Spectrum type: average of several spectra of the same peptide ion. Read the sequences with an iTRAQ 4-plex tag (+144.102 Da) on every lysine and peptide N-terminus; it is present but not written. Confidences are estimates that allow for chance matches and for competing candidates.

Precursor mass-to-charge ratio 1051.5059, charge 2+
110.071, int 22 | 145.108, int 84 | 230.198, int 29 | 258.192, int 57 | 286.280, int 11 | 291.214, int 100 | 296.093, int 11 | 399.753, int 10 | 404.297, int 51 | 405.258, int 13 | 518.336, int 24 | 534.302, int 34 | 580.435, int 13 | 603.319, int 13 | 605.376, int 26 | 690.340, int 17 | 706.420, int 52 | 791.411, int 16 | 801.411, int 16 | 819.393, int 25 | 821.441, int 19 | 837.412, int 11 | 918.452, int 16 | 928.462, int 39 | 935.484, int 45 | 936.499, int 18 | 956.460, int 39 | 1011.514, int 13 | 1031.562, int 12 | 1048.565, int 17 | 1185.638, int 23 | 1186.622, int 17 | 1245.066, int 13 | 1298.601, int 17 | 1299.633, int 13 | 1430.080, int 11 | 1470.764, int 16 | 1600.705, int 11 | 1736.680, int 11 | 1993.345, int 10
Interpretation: LFES[Phospho]SEHINDTSNLK (toss-up, 60%); LFESS[Phospho]EHINDTSNLK (toss-up, 40%)
These differ only in where the modification sits.
Identified fragments (best match): {"imm. H": 110.071, "cleaved tag": 145.108, "a1": 230.198, "b1": 258.192, "y1": 291.214, "y2": 404.297, "b2": 405.258, "y3": 518.336, "b3": 534.302, "b4-H3PO4": 603.319, "y4": 605.376, "b5-H3PO4": 690.340, "y5": 706.420, "b6-H3PO4": 819.393, "y6": 821.441, "y7-NH3": 918.452, "y7": 935.484, "y7 isotope": 936.499, "b7-H3PO4": 956.460, "y8-NH3": 1031.562, "y8": 1048.565, "y9": 1185.638, "y9 isotope": 1186.622, "b10-H3PO4": 1298.601, "b13-H3PO4": 1600.705}

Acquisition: Species: Mus musculus. Precursor fragmentation: HCD.